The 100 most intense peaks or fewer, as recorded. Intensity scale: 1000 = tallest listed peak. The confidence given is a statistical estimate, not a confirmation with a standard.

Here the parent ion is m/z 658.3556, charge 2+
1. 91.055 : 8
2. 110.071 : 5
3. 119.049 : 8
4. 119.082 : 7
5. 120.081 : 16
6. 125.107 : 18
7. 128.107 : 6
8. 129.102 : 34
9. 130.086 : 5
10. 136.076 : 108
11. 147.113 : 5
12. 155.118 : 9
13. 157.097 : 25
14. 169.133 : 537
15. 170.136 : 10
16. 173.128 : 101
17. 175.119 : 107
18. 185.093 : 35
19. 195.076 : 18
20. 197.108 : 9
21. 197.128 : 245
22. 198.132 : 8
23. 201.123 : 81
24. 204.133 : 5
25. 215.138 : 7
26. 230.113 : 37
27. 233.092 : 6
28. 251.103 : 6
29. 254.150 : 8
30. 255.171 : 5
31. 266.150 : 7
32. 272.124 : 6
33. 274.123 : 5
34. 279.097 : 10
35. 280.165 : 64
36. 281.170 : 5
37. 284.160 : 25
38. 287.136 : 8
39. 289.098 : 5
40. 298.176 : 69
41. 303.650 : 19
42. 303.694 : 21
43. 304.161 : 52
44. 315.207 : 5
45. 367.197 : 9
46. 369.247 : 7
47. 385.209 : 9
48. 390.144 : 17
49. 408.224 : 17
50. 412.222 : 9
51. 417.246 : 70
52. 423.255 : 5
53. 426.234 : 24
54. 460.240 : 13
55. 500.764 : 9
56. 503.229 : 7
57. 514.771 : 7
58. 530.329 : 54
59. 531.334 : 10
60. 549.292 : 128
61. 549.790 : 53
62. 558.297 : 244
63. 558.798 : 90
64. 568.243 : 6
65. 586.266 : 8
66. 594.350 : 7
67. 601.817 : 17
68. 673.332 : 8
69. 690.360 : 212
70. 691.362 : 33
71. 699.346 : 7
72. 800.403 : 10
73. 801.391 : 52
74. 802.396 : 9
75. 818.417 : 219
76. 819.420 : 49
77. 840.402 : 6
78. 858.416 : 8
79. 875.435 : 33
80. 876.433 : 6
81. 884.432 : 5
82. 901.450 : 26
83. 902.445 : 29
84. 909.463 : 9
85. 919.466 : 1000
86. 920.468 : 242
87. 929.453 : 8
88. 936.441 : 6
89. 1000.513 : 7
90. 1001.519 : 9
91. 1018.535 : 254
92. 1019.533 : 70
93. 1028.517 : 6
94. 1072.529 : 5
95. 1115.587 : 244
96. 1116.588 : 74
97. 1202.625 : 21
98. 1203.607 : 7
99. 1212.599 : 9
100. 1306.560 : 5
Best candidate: LSPVTQC[Carbamidomethyl]LIER [very strong, 99%]
Precursor mass error: +0.1 ppm
Explained intensity: 90%
Bond coverage: 10 of 10
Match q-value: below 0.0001
Protein's organism: Streptococcus mutans
Order not fixed by the main ion series: none
Marked peaks:
mz,ion
157.097,int(SP-CO)
169.133,int(PV-CO)
170.136,int(PV-CO) 13C
173.128,a2+
175.119,y1+
185.093,int(SP)
197.128,int(PV)
198.132,int(PV) 13C
201.123,b2+
230.113,int(TQ)
266.150,int(SPV-H2O)
274.123,int(C[Carbamidomethyl]L)
280.165,b3-H2O+
281.170,b3-H2O+ 13C
284.160,int(SPV)
287.136,y2-NH3+
289.098,int(QC[Carbamidomethyl])
298.176,b3+
304.161,y2+
385.209,int(SPVT)
390.144,int(TQC[Carbamidomethyl])
417.246,y3+
426.234,int(PVTQ)
460.240,y7++
500.764,y8-H2O++
503.229,int(TQC[Carbamidomethyl]L)
530.329,y4+
531.334,y4+ 13C
549.292,y9-H2O++
549.790,y9-H2O++ 13C
558.297,y9++
558.798,y9++ 13C
586.266,int(PVTQC[Carbamidomethyl])
601.817,y10++
673.332,y5-NH3+
690.360,y5+
691.362,y5+ 13C
699.346,int(PVTQC[Carbamidomethyl]L)
800.403,y6-H2O+
801.391,y6-NH3+
802.396,y6-NH3+ 13C
818.417,y6+
819.420,y6+ 13C
901.450,y7-H2O+
902.445,y7-NH3+
919.466,y7+
920.468,y7+ 13C
1018.535,y8+
1019.533,y8+ 13C
1115.587,y9+
1116.588,y9+ 13C
1202.625,y10+

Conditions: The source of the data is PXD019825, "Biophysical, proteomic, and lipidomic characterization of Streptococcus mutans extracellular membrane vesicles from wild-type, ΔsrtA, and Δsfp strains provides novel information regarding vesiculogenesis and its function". The biological material was derived from Streptococcus mutans serotype C. Conditions of this sample: material: cytoplasmic membrane; medium: Terleckyj defined medium; genotype: wild type. Proteins were subjected to digestion with trypsin. Instrument used: Q Exactive HF.